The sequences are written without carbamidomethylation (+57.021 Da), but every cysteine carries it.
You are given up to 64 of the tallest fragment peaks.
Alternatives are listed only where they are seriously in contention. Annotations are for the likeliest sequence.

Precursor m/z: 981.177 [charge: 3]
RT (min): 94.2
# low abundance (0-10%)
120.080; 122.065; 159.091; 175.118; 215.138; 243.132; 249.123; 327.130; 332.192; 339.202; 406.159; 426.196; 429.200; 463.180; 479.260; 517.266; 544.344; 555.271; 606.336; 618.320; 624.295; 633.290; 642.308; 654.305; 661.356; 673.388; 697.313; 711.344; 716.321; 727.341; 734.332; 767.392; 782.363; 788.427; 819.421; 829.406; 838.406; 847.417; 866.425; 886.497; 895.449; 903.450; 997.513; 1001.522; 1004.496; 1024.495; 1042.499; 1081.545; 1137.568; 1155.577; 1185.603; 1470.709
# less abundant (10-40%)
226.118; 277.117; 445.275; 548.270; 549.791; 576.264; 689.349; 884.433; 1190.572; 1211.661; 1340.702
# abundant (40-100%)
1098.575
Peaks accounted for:
332.192  y3 +GQK
445.275  y4 +L
544.344  y5 +V
673.388  y6 +E
886.497  y8 +NV
1001.522  y9 +D
1098.575  y10 +P
549.791  y10^2
1211.661  y11 +I
606.336  y11^2
1340.702  y12 +E
277.117  b2 +FE
406.159  b3 +E
463.180  b4 +G
576.264  b5 +I
689.349  b6 +I
847.417  b8 +GT
1185.603  b11 +PQL
1081.545  y10-NH3
819.421  y15-H2O^2
829.406  b8-H2O
1470.709  b14-H2O
249.123  a2
548.270  a5
661.356  a6
215.138  int(LT)
226.118  int(PQ)
243.132  int(IE)
327.130  int(PDN)
339.202  int(PQL)
426.196  int(PDNV)
642.308  int(PQLTDS)
654.305  int(PDNVEV)
120.080  imm F
Candidates:
1. FEEGIIGTPQLTDSIEIPDNVEVLGQK [0.99]
Modified residues: none
Molecular formula: C130H209N31O46
Backbone bonds with an ion: 16 of 26
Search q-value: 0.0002
From protein: Plastid lipid-associated protein/fibrillin conserved domain-containing protein (AXG93_4605s1020, A0A176WNQ1)

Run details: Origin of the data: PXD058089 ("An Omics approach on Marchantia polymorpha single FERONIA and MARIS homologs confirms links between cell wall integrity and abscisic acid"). Sample organism: Marchantia polymorpha. The sample: run type: fraction series; material: thallus with rhizoids; pooled conditions: Tak-1, Tak-2, Mpfer-1, Mpmri-1; extract: strong cation exchange fractionation; fraction: SCX fraction 5. Enzyme used for proteolysis: trypsin. Measured on Q Exactive Plus (HCD).